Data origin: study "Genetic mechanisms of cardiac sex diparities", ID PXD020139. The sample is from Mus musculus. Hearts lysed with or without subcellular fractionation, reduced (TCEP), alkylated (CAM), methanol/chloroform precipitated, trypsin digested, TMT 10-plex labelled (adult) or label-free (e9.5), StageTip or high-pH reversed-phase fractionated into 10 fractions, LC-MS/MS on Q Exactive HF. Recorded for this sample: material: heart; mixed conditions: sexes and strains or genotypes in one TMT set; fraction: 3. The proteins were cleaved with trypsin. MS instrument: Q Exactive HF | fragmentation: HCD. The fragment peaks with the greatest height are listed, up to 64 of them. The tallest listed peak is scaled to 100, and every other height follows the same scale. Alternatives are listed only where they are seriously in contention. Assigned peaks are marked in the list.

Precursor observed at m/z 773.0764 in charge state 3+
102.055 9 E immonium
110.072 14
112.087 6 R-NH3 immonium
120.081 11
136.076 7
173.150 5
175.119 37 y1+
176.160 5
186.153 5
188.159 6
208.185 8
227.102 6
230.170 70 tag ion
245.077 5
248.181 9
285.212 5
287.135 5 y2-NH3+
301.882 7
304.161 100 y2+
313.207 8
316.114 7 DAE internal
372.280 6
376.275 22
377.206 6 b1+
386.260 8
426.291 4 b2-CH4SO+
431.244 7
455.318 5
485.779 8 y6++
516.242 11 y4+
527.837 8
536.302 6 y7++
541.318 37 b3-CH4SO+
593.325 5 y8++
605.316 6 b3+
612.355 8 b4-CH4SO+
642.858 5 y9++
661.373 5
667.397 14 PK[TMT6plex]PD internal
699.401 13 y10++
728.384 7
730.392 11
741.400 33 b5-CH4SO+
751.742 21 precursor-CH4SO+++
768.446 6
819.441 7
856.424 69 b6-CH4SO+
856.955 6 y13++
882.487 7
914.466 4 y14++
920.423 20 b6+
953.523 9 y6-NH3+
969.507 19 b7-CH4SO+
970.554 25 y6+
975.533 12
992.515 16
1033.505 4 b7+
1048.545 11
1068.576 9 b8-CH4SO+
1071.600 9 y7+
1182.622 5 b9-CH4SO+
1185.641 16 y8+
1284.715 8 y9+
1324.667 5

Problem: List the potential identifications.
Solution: [TMT6plex]-M[Oxidation]LDAEDIVNTPK[TMT6plex]PDER
Match confidence: 0.99

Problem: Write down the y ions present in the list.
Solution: y1, y2, y4, y6, y7, y8, y9, y10, y13 and y14.

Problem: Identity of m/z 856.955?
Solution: The peak at m/z 856.955 is y13++: the last 13 residues (AEDIVNTPKPDER), charge 2+.

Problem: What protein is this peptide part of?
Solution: Alpha-actinin-2 (Actn2, Q9JI91), residues 228 to 243.